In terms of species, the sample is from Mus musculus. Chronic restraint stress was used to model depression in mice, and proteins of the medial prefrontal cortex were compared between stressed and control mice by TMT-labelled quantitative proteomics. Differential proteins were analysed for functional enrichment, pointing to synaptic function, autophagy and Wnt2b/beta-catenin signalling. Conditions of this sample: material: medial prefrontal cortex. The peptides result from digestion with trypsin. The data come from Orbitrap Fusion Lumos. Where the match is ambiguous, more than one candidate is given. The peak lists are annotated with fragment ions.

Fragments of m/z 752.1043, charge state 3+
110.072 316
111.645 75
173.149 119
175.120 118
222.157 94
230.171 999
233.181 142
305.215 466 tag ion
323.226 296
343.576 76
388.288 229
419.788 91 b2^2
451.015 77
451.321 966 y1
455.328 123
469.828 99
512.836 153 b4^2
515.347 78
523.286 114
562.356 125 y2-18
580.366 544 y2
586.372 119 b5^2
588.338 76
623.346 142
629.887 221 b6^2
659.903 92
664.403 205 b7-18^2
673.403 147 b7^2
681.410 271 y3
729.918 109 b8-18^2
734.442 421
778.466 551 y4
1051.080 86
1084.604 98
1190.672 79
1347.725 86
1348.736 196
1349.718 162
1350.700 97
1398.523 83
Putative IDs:
* (+304.21)-K(+304.21)TVSFSSMPTEK(+304.21) (near certain)
PTMs: a TMTpro tag on the N-terminus, a TMTpro tag on K1 and a TMTpro tag on K12; Chemical formula: C82[13C]21H171N17[15N]6O29S; Calculated mass: 2253.2860 Da; Mass error: +2.2 ppm; Intensity explained: 46%; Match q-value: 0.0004; Organism: Mus musculus; Stretches of unproven order: K1-T2, V3-S4